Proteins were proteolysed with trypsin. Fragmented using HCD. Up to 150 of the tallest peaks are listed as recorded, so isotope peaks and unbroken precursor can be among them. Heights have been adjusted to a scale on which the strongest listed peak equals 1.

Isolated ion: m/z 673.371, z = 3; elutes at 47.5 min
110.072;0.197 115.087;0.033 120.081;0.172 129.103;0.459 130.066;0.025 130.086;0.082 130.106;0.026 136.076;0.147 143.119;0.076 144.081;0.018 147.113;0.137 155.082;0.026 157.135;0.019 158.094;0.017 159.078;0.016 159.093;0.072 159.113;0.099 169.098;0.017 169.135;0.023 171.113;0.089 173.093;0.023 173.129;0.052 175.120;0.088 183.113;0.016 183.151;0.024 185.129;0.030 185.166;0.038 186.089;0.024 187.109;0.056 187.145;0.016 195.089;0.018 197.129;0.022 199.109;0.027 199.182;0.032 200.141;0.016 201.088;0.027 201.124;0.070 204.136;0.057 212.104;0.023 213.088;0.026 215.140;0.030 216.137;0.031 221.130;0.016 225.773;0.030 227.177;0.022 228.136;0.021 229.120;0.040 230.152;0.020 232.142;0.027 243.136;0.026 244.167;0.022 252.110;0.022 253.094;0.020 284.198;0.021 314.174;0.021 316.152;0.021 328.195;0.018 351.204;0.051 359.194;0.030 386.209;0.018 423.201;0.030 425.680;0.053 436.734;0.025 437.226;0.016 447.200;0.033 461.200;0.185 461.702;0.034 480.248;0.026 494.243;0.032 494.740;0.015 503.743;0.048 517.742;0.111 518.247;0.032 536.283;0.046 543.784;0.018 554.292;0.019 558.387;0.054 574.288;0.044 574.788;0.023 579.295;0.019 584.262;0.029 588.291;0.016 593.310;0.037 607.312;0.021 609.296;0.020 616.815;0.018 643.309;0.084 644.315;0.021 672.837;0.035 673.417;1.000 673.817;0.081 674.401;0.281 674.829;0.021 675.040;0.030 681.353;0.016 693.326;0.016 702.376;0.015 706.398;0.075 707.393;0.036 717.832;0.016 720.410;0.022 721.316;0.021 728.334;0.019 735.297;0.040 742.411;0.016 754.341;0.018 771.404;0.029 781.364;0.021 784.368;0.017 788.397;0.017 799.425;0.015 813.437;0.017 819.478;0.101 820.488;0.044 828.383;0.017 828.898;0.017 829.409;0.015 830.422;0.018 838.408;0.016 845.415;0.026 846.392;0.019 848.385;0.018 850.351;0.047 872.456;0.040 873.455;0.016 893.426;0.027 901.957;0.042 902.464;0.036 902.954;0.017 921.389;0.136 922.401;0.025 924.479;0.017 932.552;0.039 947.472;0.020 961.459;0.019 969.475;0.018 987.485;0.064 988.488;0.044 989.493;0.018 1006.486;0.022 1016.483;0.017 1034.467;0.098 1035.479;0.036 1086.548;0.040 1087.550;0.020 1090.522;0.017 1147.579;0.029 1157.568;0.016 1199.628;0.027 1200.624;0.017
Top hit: VALDHGLILVDTKYEFGK
ID confidence: firm, 99%
PTMs: none | Chemical formula: C94H148N22O27 | Backbone bonds with an ion: 15 of 17
Fragment ions:
| m/z | ion |
|---|---|
| 110.072 | imm H |
| 120.081 | imm F |
| 129.103 | y1-H2O |
| 130.086 | y1-NH3 |
| 130.106 | y1-H2O iso1 |
| 136.076 | imm Y |
| 143.119 | a2 |
| 147.113 | y1 |
| 171.113 | b2 |
| 187.109 | y2-NH3 |
| 204.136 | y2 |
| 284.198 | b3 |
| 316.152 | internal VDT |
| 351.204 | y3 |
| 386.209 | y6++ |
| 423.201 | internal LDHG |
| 436.734 | y7++ |
| 480.248 | y4 |
| 494.243 | y8++ |
| 494.740 | y8++ iso1 |
| 536.283 | b5 |
| 543.784 | y9++ |
| 593.310 | b6 |
| 643.309 | y5 |
| 644.315 | y5 iso1 |
| 706.398 | b7 |
| 771.404 | y6 |
| 819.478 | b8 |
| 820.488 | b8 iso1 |
| 872.456 | y7 |
| 873.455 | y7 iso1 |
| 932.552 | b9 |
| 969.475 | y8-H2O |
| 987.485 | y8 |
| 988.488 | y8 iso1 |
| 989.493 | y8 iso2 |
| 1086.548 | y9 |
| 1087.550 | y9 iso1 |
| 1199.628 | y10 |
| 1200.624 | y10 iso1 |